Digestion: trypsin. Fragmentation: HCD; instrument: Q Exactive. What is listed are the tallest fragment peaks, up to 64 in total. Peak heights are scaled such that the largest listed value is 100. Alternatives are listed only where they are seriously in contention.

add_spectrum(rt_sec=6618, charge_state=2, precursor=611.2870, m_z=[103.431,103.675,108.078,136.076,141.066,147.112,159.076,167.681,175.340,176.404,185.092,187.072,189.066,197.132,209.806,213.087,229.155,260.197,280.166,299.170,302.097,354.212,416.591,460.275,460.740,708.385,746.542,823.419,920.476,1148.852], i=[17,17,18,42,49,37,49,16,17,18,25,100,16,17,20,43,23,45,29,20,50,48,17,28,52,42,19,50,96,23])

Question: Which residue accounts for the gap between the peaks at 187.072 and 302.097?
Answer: Spacing 115.025 -> aspartate (D), residue mass 115.027.

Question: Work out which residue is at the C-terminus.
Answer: Lysine, K.

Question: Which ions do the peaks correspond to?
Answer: y1 +K (147.112), y2 +L (260.197), y4 +AE (460.275), y6 +TF (708.385), y7 +D (823.419), y8 +P (920.476), y8++ (460.740), b2 +AD (187.072), b3 +D (302.097), a2 (159.076), internal DP-CO (185.092), internal DP (213.087)

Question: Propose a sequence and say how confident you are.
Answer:
#1 ADDPDTFAELK (99%)

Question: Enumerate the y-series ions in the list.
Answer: y1, y2, y4, y6, y7 and y8.

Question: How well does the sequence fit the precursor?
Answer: Calculation gives m/z 611.2853, hence an error of +2.7 ppm.

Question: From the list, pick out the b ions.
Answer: b2 and b3.